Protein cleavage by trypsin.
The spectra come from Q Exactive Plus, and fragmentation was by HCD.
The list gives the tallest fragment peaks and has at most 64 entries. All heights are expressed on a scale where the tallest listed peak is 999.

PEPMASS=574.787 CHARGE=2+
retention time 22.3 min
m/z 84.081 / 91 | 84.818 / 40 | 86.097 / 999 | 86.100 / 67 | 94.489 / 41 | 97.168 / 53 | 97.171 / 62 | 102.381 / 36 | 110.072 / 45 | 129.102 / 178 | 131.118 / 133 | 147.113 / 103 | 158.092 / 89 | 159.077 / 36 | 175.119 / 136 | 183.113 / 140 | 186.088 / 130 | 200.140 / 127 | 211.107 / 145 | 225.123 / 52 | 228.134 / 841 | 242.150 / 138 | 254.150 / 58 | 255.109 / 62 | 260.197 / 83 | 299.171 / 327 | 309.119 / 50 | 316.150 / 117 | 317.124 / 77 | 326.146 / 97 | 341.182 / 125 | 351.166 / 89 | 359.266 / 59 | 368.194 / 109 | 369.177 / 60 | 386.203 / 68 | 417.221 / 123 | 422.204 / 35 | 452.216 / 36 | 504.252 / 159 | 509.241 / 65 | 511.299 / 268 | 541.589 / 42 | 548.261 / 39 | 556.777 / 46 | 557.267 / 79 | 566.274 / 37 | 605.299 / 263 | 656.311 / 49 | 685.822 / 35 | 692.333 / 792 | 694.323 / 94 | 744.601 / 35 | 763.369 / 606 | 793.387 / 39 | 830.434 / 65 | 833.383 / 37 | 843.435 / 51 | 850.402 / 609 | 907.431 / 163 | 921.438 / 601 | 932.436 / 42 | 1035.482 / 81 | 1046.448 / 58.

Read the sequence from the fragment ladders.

Precursor neutral mass is 1147.559 Da (m/z 574.787, charge state 2+).

Reading the y ions from the C-terminus, with water plus a proton (19.018) as the start:
y1 175.119: +156.101 = R
y(n) 417.221: +242.102 = a gap, perhaps N + Q
y(n) 504.252: +87.031 = S
y(n) 605.299: +101.047 = T
y(n) 692.333: +87.034 = S
y(n) 763.369: +71.036 = A
y(n) 850.402: +87.033 = S
y(n) 921.438: +71.036 = A
y(n) 1035.482: +114.044 = N
Last y ion to MH+: 113.08 = L/I

b ions: N-terminus first, starting mass one proton (1.007):
b2 228.134: +227.127 = a gap, perhaps A + R, or L/I + N, or Q + V
b3 299.171: +71.037 = A
b4 386.203: +87.032 = S

These singly charged ions give only part of the sequence: LNASASTS{242.102}R. Any L could be I.

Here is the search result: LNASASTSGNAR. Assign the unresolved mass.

GNA weighs 242.102, for the gap of 242.102.
Total: 1147.558 Da calculated, 1147.559 Da from the precursor.

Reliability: confident
Fragment annotation: 175.12 -> y1; 417.22 -> y4; 504.25 -> y5; 605.30 -> y6; 692.33 -> y7; 763.37 -> y8; 850.40 -> y9; 921.44 -> y10; 1035.48 -> y11; 228.13 -> b2; 299.17 -> b3; 386.20 -> b4; 158.09 -> y1-NH3; 833.38 -> y9-NH3; 452.22 -> y10-H2O++; 509.24 -> y11-H2O++; 211.11 -> b2-NH3; 368.19 -> b4-H2O; 369.18 -> b4-NH3; 200.14 -> a2; 566.27 -> prec-NH3++; 159.08 -> internal AS; 186.09 -> internal NA; 86.10 -> L/I immonium